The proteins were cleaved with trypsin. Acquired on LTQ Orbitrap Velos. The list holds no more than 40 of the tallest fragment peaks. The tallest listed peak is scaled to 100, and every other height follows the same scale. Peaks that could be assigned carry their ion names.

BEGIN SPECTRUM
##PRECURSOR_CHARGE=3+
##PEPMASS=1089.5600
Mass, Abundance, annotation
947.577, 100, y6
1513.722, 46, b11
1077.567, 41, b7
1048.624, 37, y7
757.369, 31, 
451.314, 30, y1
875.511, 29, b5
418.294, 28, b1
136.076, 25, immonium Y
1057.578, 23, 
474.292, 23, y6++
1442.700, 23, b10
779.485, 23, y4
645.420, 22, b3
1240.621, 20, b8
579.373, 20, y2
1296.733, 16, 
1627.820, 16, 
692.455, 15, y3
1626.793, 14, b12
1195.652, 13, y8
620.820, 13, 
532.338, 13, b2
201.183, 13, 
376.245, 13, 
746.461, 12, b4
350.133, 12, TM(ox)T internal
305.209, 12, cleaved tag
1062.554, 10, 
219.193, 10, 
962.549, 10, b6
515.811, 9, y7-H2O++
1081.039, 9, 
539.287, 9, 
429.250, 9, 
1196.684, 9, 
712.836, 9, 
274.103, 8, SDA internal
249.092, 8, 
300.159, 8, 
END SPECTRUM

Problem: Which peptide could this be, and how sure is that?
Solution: (itraq8)-LNLTESDYSDALADSATM(ox)TPASLQK(itraq8) (0.99)